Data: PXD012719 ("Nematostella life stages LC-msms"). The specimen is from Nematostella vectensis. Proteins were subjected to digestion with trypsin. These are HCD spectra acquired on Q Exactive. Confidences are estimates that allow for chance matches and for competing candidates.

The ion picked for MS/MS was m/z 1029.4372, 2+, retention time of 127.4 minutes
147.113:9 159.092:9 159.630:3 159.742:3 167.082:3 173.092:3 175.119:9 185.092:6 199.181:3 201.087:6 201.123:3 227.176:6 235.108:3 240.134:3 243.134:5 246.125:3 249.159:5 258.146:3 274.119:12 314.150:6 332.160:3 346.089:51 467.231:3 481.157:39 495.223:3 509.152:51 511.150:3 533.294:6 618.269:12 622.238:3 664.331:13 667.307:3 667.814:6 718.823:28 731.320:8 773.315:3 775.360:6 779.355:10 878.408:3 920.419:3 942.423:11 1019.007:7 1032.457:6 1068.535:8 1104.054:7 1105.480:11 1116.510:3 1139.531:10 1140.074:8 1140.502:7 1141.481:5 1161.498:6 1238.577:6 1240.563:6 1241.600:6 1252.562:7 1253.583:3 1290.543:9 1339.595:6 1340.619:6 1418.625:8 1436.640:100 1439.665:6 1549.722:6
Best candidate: C[Pyro-carbamidomethyl]MAYIPSFYYDMKEEK
ID confidence: 0.70
Also possible: none of these, probability 0.30
Precursor neutral mass: 2056.860 Da
Peak identities: 147.113 is y1, 167.082 is internal-PS-H2O, 185.092 is internal-PS, 235.108 is internal-AY, 258.146 is y2-H2O, 314.150 is internal-PSF-H2O, 332.160 is internal-PSF, 346.089 is b3, 481.157 is a4, 495.223 is internal-PSFY, 509.152 is b4, 533.294 is y4, 618.269 is y9-NH3²⁺, 622.238 is b5, 664.331 is y5, 718.823 is y11²⁺, 773.315 is internal-PSFYYD, 775.360 is y12²⁺, 779.355 is y6, 942.423 is y7, 1105.480 is y8, 1252.562 is y9, 1339.595 is y10, 1418.625 is y11-H2O, 1436.640 is y11, 1549.722 is y12